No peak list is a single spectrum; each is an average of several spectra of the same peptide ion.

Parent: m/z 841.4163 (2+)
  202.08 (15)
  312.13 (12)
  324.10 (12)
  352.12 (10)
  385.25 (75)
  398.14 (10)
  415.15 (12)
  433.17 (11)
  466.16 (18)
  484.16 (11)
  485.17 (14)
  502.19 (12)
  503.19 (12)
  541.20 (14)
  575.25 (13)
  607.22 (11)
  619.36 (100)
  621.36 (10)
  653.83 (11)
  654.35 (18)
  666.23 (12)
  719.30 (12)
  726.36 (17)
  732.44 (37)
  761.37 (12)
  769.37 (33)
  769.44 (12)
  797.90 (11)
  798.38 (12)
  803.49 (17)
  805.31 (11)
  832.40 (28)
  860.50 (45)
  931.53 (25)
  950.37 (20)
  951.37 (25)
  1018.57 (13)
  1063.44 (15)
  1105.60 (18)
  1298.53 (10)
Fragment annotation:
internal-GSG 202.08
y_3 385.25
b_6-H2O 415.15
b_6 433.17
b_7-H2O 502.19
y_5 619.36
y_14^2 653.83
y_6 732.44
y_17^2 769.37
y_18^2 797.90
y_7 803.49
precursor-H2O^2 832.40
y_8 860.50
y_9 931.53
b_13 950.37
b_13 iso1 951.37
y_10 1018.57
b_14 1063.44
y_11 1105.60
Interpretation: SGSGSGSGSSAGALPHPLR [high]
Elemental formula: C68H112N24O26
Calculated monoisotopic mass: 1680.8180 Da
Explained intensity: 66%
Residues the ladder does not order: S3-S5, S7-G8, P15-H16, P17-R19

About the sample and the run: The biological material was derived from Zea mays. The peptide ions were fragmented by CID.